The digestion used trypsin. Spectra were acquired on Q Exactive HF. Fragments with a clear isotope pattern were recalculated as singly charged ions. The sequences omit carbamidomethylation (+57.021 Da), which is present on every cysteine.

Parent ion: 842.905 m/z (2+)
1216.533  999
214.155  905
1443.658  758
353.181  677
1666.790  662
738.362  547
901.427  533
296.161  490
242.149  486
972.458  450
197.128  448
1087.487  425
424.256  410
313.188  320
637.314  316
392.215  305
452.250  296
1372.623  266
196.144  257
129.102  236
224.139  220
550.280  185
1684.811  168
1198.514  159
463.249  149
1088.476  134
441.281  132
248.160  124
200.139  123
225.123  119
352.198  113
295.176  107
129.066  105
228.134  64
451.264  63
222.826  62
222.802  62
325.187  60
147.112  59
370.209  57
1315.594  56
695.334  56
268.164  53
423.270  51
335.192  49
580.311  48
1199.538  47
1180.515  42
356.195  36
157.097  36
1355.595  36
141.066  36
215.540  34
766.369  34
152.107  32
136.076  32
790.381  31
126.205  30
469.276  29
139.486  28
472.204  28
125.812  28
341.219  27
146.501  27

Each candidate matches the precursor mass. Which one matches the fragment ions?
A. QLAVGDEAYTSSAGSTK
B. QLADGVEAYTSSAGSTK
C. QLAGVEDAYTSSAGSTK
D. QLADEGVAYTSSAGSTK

Answer: C (QLAGVEDAYTSSAGSTK).

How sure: 99%
Assigned peaks: 147.11 [y1] | 248.16 [y2] | 335.19 [y3] | 392.22 [y4] | 463.25 [y5] | 550.28 [y6] | 637.31 [y7] | 738.36 [y8] | 901.43 [y9] | 972.46 [y10] | 1087.49 [y11] | 1216.53 [y12] | 1315.59 [y13] | 1372.62 [y14] | 1443.66 [y15] | 242.15 [b2] | 313.19 [b3] | 370.21 [b4] | 469.28 [b5] | 129.10 [y1-H2O] | 1198.51 [y12-H2O] | 1355.60 [y14-NH3] | 224.14 [b2-H2O] | 225.12 [b2-NH3] | 295.18 [b3-H2O] | 296.16 [b3-NH3] | 352.20 [b4-H2O] | 353.18 [b4-NH3] | 451.26 [b5-H2O] | 452.25 [b5-NH3] | 580.31 [b6-H2O] | 695.33 [b7-H2O] | 766.37 [b8-H2O] | 214.16 [a2] | 441.28 [a5] | 1684.81 [prec] | 129.07 [int. AG] | 157.10 [int. GV] | 228.13 [int. AGV] | 341.22 [int. LAGV] | 136.08 [immonium Y]